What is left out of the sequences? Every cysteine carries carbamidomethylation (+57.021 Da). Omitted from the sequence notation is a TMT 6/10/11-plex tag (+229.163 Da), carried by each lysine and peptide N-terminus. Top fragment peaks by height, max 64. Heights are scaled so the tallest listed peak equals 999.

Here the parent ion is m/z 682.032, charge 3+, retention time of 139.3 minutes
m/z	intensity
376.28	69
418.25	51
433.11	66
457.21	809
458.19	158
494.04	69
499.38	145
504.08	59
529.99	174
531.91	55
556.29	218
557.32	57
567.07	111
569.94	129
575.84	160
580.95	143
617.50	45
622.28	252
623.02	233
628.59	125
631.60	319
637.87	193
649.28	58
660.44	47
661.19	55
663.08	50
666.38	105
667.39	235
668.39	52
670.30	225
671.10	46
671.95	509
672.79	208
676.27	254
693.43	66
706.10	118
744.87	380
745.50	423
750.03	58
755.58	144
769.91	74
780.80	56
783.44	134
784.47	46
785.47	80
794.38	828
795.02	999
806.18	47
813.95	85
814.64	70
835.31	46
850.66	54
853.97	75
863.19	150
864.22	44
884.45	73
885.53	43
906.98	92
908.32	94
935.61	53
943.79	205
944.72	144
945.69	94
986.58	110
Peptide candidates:
* AHMVTLDYTVQVPGAGR (confidence 0.99)
Mods: only the fixed ones; Elemental formula: C87[13C]4H147N24[15N]O26S; Monoisotopic mass: 2043.0774 Da; Explained intensity: 48%; Species: Rattus norvegicus; Precursor neutral mass: 2043.074 Da; Residues whose order the peaks leave open: A1-D7, V10-Q11, P13-A15
Assigned peaks: 457.21 (y5), 458.19 (y5 isotope), 499.38 (b7++), 556.29 (y6), 557.32 (y6 isotope), 580.95 (b8++), 622.28 (b9-H2O++), 631.60 (b9++), 666.38 (y7-H2O), 667.39 (y7-NH3), 671.95 (b10-H2O++), 676.27 (parent-H2O+++), 744.87 (b11++), 783.44 (y8), 784.47 (y8 isotope), 785.47 (b12-H2O++), 794.38 (b12++), 884.45 (y9), 885.53 (y9 isotope), 906.98 (b15++), 935.61 (b16++)

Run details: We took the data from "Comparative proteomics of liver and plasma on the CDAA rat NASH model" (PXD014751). The sample was obtained from Rattus norvegicus. Rats were fed a choline-deficient L-amino acid-defined (CDAA) diet with cholesterol to induce NASH or a choline-supplemented (CSAA) control diet, and liver and plasma were profiled by TMT proteomics at 12 weeks to find fibrosis-predictive plasma biomarkers. Healthy and diseased animals were distributed equally across TMT plexes, and the results were integrated with liver RNA-Seq and histology. Recorded for this sample: strain: Han Wistar (RjHan:WI); time: 12 weeks on diet; diet: CDAA and CSAA animals mixed in one TMT plex. Proteins were subjected to digestion with trypsin. How were the spectra acquired? On Orbitrap Fusion Lumos, using CID. Fragment tolerance: 0.5 m/z.